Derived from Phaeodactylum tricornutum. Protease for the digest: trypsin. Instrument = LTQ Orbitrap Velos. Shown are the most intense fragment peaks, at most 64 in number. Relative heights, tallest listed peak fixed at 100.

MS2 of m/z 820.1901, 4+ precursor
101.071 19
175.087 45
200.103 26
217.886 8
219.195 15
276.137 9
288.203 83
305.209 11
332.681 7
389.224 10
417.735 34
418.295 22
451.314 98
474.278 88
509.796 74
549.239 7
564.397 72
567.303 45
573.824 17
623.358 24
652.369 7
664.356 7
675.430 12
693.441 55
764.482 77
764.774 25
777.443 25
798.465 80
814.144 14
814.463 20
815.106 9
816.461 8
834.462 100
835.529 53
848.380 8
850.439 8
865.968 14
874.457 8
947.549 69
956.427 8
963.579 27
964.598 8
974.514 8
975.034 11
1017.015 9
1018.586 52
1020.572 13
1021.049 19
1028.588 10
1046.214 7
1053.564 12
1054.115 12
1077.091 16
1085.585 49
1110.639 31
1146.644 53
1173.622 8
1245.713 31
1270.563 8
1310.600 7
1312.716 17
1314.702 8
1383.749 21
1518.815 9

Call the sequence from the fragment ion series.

The precursor m/z of 820.1901 at charge 4+ translates to a neutral mass of 3276.731 Da.

For the y series, read from the C-terminus and start from water plus a proton (19.018):
y1 451.314: +432.296 = K(+304.21)
y2 564.397: +113.083 = L/I
y3 693.441: +129.044 = E
y4 764.482: +71.041 = A
y5 835.529: +71.047 = A
y6 963.579: +128.050 = Q
y7 1110.639: +147.060 = F
y? 1312.716: +202.077 = a mass that would fit A + M, or D + S, or T + T
y? 1383.749: +71.033 = A
Difference between MH+ and the last y ion: 1893.99 = residues not identified by this step

b ladder (N-terminus first), start = proton (1.007):
b2 567.303: +566.296 = a mass that would fit D + F, or M + M, after taking off the terminal +304.21
b3 664.356: +97.053 = P
b4 777.443: +113.087 = L/I
b5 834.462: +57.019 = G
b6 947.549: +113.087 = L/I
b7 1018.586: +71.037 = A
b8 1146.644: +128.058 = Q
b9 1245.713: +99.069 = V
b? 1518.815: +273.102 = a mass that would fit C(+57.02) + L/I, or S + W

b 1518.815 plus y 1383.749 differs from the neutral mass plus two protons by 376.18 = residues not identified by this step

The steps fix {566.296}PLGLAQV{273.102}{376.18}A{202.077}FQAAELK[+304.2054], where a mass stands for residues that they leave open. I and L are not distinguished.

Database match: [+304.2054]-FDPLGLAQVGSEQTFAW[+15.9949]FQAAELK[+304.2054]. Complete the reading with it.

The gap of 566.296 is [+304.2054]-FD, calculated 566.301.
The gap of 273.102 is GSE, calculated 273.096.
The gap of 376.18 is QTF, calculated 376.175.
The gap of 202.077 is W[+15.9949], calculated 202.074.
The peptide's calculated mass is 3276.728 Da.

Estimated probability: 90%
Fragment assignments: y1 (451.314), y2 (564.397), y3 (693.441), y4 (764.482), y5 (835.529), y6 (963.579), y7 (1110.639), y8 (1312.716), y9 (1383.749), y15 2+ (1017.015), b2 (567.303), b3 (664.356), b4 (777.443), b5 (834.462), b6 (947.549), b7 (1018.586), b8 (1146.644), b9 (1245.713), b12 (1518.815), y3-H2O (675.430), b5-H2O (816.461), internal-AQ (200.103), immonium Q (101.071), intact tag (305.209)